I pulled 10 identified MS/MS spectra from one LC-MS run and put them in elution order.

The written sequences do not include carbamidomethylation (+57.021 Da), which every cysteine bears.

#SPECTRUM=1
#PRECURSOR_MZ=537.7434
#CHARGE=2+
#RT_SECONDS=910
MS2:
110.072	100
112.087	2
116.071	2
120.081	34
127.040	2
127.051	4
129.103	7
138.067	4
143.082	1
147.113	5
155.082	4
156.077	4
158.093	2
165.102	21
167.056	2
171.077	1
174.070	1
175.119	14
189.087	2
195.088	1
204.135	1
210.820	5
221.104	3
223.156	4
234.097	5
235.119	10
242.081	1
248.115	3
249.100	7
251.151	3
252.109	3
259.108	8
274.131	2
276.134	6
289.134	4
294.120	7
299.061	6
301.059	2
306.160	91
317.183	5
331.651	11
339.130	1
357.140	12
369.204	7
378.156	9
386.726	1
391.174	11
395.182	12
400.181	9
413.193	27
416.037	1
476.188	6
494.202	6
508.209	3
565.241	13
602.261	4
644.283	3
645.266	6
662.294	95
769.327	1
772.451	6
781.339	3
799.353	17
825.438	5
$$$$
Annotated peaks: 175.12 [y1+] | 306.16 [y2+] | 565.24 [y5+] | 662.29 [y6+] | 331.65 [y6++] | 799.35 [y7+] | 400.18 [y7++] | 276.13 [b2+] | 413.19 [b3+] | 769.33 [b7+] | 158.09 [y1-NH3+] | 289.13 [y2-NH3+] | 644.28 [y6-H2O+] | 645.27 [y6-NH3+] | 781.34 [y7-H2O+] | 391.17 [y7-H2O++] | 259.11 [b2-NH3+] | 395.18 [b3-H2O+] | 155.08 [internal PG] | 235.12 [internal HP] | 357.14 [internal PGSD] | 110.07 [imm. H] | 112.09 [imm. R-NH3] | 120.08 [imm. F]
Peptide matches: {"FQHPGSDMR": 0.99}
Monoisotopic mass: 1073.4713 Da
Mass error: +0.9 ppm
Matched intensity: 75%
Backbone bonds with an ion: 5 of 8
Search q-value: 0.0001
Order not fixed by the main ion series: F1-Q2, G5-D7

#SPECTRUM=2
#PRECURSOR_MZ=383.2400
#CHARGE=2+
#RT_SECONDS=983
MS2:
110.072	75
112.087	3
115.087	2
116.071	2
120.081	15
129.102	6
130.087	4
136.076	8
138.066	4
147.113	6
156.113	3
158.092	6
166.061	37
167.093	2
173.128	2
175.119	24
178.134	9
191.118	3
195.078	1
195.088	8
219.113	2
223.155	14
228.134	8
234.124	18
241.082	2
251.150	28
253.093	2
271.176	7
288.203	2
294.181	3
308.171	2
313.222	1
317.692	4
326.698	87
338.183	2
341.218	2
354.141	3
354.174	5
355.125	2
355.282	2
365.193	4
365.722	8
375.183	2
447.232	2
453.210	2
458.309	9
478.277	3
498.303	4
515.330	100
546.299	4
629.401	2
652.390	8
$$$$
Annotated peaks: 175.12 [y1+] | 288.20 [y2+] | 458.31 [y4+] | 515.33 [y5+] | 652.39 [y6+] | 326.70 [y6++] | 251.15 [b2+] | 308.17 [b3+] | 365.19 [b4+] | 478.28 [b5+] | 158.09 [y1-NH3+] | 271.18 [y2-NH3+] | 498.30 [y5-NH3+] | 223.16 [a2+] | 167.09 [internal HG-CO] | 195.09 [internal HG] | 228.13 [internal GGI] | 341.22 [internal GGIL] | 110.07 [imm. H] | 112.09 [imm. R-NH3]
Peptide matches: {"IHGGILR": 0.98}
Monoisotopic mass: 764.4657 Da
Mass error: -0.3 ppm
Matched intensity: 70%
Backbone bonds with an ion: 6 of 6
Order not fixed by the main ion series: none

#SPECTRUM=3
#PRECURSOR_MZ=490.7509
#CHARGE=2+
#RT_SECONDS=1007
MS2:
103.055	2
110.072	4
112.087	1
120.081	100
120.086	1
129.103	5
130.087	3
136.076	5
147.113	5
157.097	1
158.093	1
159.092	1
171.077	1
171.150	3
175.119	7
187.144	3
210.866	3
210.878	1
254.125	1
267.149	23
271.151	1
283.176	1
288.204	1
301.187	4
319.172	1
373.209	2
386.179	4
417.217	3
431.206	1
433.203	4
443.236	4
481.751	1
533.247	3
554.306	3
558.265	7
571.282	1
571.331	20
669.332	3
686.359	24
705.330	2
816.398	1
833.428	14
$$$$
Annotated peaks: 147.11 [y1+] | 301.19 [y3+] | 571.33 [y5+] | 686.36 [y6+] | 833.43 [y7+] | 417.22 [y7++] | 129.10 [y1-H2O+] | 130.09 [y1-NH3+] | 283.18 [y3-H2O+] | 554.31 [y5-NH3+] | 669.33 [y6-NH3+] | 816.40 [y7-NH3+] | 267.15 [a2+] | 481.75 [precursor-H2O++] | 271.15 [internal NR] | 386.18 [internal DNR] | 533.25 [internal FDNR] | 112.09 [imm. R-NH3] | 120.08 [imm. F]
Peptide matches: {"FFDNRPGK": 0.99}
Monoisotopic mass: 979.4876 Da
Mass error: -0.3 ppm
Matched intensity: 79%
Backbone bonds with an ion: 5 of 7
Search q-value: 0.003
Order not fixed by the main ion series: N4-R5, P6-G7

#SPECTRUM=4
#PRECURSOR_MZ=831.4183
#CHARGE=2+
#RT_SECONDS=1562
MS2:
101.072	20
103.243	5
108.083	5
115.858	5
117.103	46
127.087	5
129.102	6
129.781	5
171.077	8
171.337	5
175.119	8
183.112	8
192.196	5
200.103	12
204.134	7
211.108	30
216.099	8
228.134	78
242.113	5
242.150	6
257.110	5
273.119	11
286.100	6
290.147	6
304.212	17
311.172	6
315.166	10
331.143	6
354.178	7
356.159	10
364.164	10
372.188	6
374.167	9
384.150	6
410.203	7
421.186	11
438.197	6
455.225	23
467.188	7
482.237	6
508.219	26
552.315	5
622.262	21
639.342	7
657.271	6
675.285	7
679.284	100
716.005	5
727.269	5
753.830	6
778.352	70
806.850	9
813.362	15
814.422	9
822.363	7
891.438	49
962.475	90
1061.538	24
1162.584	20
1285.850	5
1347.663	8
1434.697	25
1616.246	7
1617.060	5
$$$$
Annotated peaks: 204.13 [y2+] | 364.16 [y3+] | 421.19 [y4+] | 508.22 [y5+] | 622.26 [y6+] | 679.28 [y7+] | 778.35 [y8+] | 891.44 [y9+] | 962.48 [y10+] | 1061.54 [y11+] | 1162.58 [y12+] | 1347.66 [y14+] | 1434.70 [y15+] | 228.13 [b2+] | 315.17 [b3+] | 372.19 [b4+] | 129.10 [y1-H2O+] | 211.11 [b2-NH3+] | 354.18 [b4-H2O+] | 482.24 [b5-H2O+] | 216.10 [internal QS] | 273.12 [internal QSG] | 374.17 [internal SGQT] | 101.07 [imm. Q]
Peptide matches: {"VQSGQTVALVGNSGCGK": 0.99}
Monoisotopic mass: 1660.8203 Da
Mass error: +1.1 ppm
Matched intensity: 66%
Backbone bonds with an ion: 14 of 16
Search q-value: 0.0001
Order not fixed by the main ion series: V1-Q2, G16-K17

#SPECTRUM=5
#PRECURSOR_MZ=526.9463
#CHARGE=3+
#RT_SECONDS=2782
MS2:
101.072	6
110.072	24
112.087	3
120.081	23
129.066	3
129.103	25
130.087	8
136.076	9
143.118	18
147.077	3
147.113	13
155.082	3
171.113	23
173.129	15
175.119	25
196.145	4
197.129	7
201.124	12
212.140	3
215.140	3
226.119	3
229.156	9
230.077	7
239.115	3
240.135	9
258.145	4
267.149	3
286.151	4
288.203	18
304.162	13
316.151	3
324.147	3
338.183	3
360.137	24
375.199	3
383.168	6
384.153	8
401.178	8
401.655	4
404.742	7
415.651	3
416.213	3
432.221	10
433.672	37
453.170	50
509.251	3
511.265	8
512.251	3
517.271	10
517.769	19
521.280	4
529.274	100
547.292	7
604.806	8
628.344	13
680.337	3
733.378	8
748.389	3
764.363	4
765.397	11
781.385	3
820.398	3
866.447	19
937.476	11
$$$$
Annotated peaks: 147.11 [y1+] | 375.20 [y4+] | 432.22 [y5+] | 529.27 [y6+] | 628.34 [y7+] | 765.40 [y8+] | 866.45 [y9+] | 547.29 [y11++] | 604.81 [y12++] | 733.38 [y15++] | 171.11 [b2+] | 258.15 [b3+] | 129.10 [y1-H2O+] | 130.09 [y1-NH3+] | 512.25 [y6-NH3+] | 240.14 [b3-H2O+] | 517.27 [b10-NH3++] | 143.12 [a2+] | 155.08 [internal PG] | 173.13 [internal SL-CO] | 197.13 [internal VP] | 201.12 [internal SL] | 215.14 [internal IT] | 230.08 [internal DN] | 239.12 [internal TH] | 316.15 [internal SLD] | 338.18 [internal THV] | 383.17 [internal PGGGN] | 110.07 [imm. H]
Peptide matches: {"IGSLDNITHVPGGGNK": 0.99}
Monoisotopic mass: 1577.8162 Da
Mass error: +0.6 ppm
Matched intensity: 53%
Backbone bonds with an ion: 12 of 15
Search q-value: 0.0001
Order not fixed by the main ion series: N6-I7, G13-N15

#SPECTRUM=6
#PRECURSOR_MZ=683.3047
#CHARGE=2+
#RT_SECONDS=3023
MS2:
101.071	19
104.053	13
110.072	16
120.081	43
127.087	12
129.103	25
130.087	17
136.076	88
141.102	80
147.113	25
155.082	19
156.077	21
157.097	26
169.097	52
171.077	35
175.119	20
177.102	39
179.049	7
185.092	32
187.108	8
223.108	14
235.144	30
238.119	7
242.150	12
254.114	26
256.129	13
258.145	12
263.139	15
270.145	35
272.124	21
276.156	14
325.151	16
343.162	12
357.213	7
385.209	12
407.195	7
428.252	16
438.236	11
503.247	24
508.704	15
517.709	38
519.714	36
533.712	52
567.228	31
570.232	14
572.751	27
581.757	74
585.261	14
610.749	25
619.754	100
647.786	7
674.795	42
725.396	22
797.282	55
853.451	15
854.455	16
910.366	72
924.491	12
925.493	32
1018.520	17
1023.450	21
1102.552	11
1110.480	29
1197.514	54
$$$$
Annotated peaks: 147.11 [y1+] | 276.16 [y2+] | 407.20 [y3+] | 567.23 [y4+] | 797.28 [y6+] | 910.37 [y7+] | 1023.45 [y8+] | 1110.48 [y9+] | 1197.51 [y10+] | 647.79 [y11++] | 169.10 [b2+] | 256.13 [b3+] | 343.16 [b4+] | 129.10 [y1-H2O+] | 130.09 [y1-NH3+] | 258.15 [y2-H2O+] | 238.12 [b3-H2O+] | 325.15 [b4-H2O+] | 438.24 [b5-H2O+] | 141.10 [a2+] | 674.80 [precursor-NH3++] | 254.11 [internal PSS-H2O] | 272.12 [internal PSS] | 385.21 [internal PSSL] | 104.05 [imm. M]
Peptide matches: {"APSSLIDDCMEK": 0.99}
Monoisotopic mass: 1364.5952 Da
Mass error: -0.3 ppm
Matched intensity: 39%
Backbone bonds with an ion: 10 of 11
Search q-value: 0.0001
Order not fixed by the main ion series: none

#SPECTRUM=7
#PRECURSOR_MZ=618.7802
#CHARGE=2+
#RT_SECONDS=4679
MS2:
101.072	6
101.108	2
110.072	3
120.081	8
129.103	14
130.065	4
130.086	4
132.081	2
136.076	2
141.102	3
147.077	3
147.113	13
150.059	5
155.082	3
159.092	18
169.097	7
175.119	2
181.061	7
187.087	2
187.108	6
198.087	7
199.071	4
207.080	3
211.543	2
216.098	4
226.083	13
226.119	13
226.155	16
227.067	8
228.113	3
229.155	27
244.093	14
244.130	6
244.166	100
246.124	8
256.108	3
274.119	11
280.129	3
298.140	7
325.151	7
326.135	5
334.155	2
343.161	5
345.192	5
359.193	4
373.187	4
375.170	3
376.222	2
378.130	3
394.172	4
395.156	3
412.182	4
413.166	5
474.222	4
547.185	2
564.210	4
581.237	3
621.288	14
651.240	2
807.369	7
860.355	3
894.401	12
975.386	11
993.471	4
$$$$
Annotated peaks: 147.11 [y1+] | 244.17 [y2+] | 359.19 [y3+] | 474.22 [y4+] | 621.29 [y5+] | 807.37 [y6+] | 894.40 [y7+] | 993.47 [y8+] | 244.09 [b2+] | 343.16 [b3+] | 129.10 [y1-H2O+] | 130.09 [y1-NH3+] | 226.16 [y2-H2O+] | 226.08 [b2-H2O+] | 227.07 [b2-NH3+] | 325.15 [b3-H2O+] | 326.14 [b3-NH3+] | 412.18 [b4-H2O+] | 413.17 [b4-NH3+] | 860.36 [b7-H2O+] | 975.39 [b8-H2O+] | 101.07 [a1+] | 216.10 [a2+] | 169.10 [internal VS-H2O] | 187.11 [internal VS] | 246.12 [internal SW-CO] | 256.11 [internal SW-H2O] | 274.12 [internal SW] | 334.16 [internal WF] | 373.19 [internal VSW] | 378.13 [internal FDD] | 564.21 [internal WFDD] | 101.11 [imm. K] | 120.08 [imm. F] | 159.09 [imm. W]
Peptide matches: {"QDVSWFDDPK": 0.99}
Monoisotopic mass: 1235.5459 Da
Mass error: -0.0 ppm
Matched intensity: 72%
Backbone bonds with an ion: 8 of 9
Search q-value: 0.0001
Order not fixed by the main ion series: Q1-D2

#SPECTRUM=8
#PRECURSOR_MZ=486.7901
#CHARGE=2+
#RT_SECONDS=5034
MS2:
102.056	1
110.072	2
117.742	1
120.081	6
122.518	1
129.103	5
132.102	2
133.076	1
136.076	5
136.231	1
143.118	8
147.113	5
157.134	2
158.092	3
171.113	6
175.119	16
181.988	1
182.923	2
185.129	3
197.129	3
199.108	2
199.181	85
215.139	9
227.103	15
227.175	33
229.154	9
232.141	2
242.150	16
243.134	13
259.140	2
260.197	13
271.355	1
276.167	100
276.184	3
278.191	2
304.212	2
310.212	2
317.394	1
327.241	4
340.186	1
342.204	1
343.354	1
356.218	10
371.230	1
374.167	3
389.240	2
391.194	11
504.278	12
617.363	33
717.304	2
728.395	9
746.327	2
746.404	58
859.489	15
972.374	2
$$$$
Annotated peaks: 175.12 [y1+] | 391.19 [y3+] | 504.28 [y4+] | 617.36 [y5+] | 746.40 [y6+] | 859.49 [y7+] | 227.18 [b2+] | 356.22 [b3+] | 158.09 [y1-NH3+] | 374.17 [y3-NH3+] | 728.40 [y6-H2O+] | 199.18 [a2+] | 197.13 [internal LT-H2O] | 215.14 [internal LT] | 243.13 [internal LE] | 102.06 [imm. E]
Peptide matches: {"ILELLTDR": 0.90, "ILELLDTR": 0.10}
Monoisotopic mass: 971.5651 Da
Mass error: +0.5 ppm
Matched intensity: 57%
Backbone bonds with an ion: 6 of 7
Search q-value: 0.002
Order not fixed by the main ion series: T6-D7

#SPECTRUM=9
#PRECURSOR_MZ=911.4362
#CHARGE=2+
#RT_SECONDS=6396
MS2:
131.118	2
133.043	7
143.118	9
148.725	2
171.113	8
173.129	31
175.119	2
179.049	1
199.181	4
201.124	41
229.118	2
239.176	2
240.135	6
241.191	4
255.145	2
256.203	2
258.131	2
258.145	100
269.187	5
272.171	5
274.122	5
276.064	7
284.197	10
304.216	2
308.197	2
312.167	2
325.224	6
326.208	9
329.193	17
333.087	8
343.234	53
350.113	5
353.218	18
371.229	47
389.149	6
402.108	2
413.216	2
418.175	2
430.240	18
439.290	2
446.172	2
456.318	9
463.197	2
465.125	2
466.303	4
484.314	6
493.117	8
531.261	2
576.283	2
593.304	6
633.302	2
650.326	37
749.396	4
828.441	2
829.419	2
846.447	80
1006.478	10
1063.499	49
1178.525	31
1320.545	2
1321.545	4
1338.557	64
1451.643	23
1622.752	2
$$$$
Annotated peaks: 175.12 [y1+] | 272.17 [y2+] | 329.19 [y3+] | 430.24 [y4+] | 593.30 [y5+] | 650.33 [y6+] | 749.40 [y7+] | 846.45 [y8+] | 1006.48 [y9+] | 1063.50 [y10+] | 1178.53 [y11+] | 1338.56 [y12+] | 1451.64 [y13+] | 201.12 [b2+] | 258.15 [b3+] | 371.23 [b4+] | 484.31 [b5+] | 255.15 [y2-NH3+] | 312.17 [y3-NH3+] | 413.22 [y4-NH3+] | 576.28 [y5-NH3+] | 633.30 [y6-NH3+] | 828.44 [y8-H2O+] | 829.42 [y8-NH3+] | 1320.55 [y12-H2O+] | 240.14 [b3-H2O+] | 353.22 [b4-H2O+] | 466.30 [b5-H2O+] | 173.13 [a2+] | 343.23 [a4+] | 456.32 [a5+] | 143.12 [internal LG-CO] | 171.11 [internal LG] | 274.12 [internal IC] | 276.06 [internal CD] | 284.20 [internal LGL] | 333.09 [internal CDG] | 389.15 [internal ICD] | 446.17 [internal ICDG] | 493.12 [internal CDGC] | 133.04 [imm. C(cam)]
Peptide matches: {"SLGLICDGCPVGYTGPR": 0.99}
Monoisotopic mass: 1820.8549 Da
Mass error: +1.6 ppm
Matched intensity: 92%
Backbone bonds with an ion: 15 of 16
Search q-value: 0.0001
Order not fixed by the main ion series: S1-L2

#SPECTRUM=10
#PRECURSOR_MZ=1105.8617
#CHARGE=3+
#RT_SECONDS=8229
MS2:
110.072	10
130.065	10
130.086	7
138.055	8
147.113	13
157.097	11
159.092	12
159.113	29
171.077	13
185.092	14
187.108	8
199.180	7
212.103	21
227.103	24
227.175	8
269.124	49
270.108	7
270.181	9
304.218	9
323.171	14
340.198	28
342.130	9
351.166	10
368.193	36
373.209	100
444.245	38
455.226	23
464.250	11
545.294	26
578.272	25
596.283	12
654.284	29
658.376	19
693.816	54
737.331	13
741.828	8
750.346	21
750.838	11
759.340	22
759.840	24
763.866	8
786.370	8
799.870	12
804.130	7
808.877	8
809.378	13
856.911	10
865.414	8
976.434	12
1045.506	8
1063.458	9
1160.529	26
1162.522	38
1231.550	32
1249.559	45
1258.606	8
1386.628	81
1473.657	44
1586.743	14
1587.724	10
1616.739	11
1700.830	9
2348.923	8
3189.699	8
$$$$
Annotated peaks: 147.11 [y1+] | 373.21 [y3+] | 444.25 [y4+] | 545.29 [y5+] | 658.38 [y6+] | 1045.51 [y9+] | 1160.53 [y10+] | 1386.63 [y12+] | 693.82 [y12++] | 1473.66 [y13+] | 737.33 [y13++] | 1586.74 [y14+] | 187.11 [b2+] | 654.28 [b7+] | 1162.52 [b11+] | 1249.56 [b12+] | 759.34 [b15++] | 1616.74 [b16+] | 808.88 [b16++] | 865.41 [b17++] | 130.09 [y1-NH3+] | 1231.55 [b12-H2O+] | 799.87 [b16-H2O++] | 856.91 [b17-NH3++] | 159.11 [a2+] | 157.10 [internal VG] | 185.09 [internal SP] | 199.18 [internal LL-CO] | 212.10 [internal PN] | 227.10 [internal PE] | 227.18 [internal LL] | 269.12 [internal PNG] | 270.18 [internal GVL] | 323.17 [internal PPQ] | 342.13 [internal PED] | 368.19 [internal PNGV] | 596.28 [internal PPQWS] | 110.07 [imm. H] | 159.09 [imm. W] | 759.84 [b15++ isotope] | 809.38 [b16++ isotope]
Peptide matches: {"SVGGSEHPPQWSPNGVLLSPEDEEELTAPEK": 0.99}
Monoisotopic mass: 3314.5579 Da
Mass error: +1.6 ppm
Matched intensity: 78%
Backbone bonds with an ion: 16 of 30
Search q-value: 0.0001
Order not fixed by the main ion series: S1-V2, G3-H7, P8-W11, P13-G15, P20-E21, P29-E30

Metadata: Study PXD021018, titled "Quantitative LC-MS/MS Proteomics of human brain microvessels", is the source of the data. Organism(s): Homo sapiens. Brain microvessel protein solubilised with sodium deoxycholate, FASP digestion with Lys-C and trypsin, C18 desalting; 180 min reversed-phase gradient on UltiMate 3000 nanoLC coupled to Q Exactive HF, positive mode data-dependent acquisition. The sample: material: brain microvessels; extract: tryptic peptides (FASP). The protease used was trypsin. How were the spectra acquired? On Q Exactive HF, using HCD.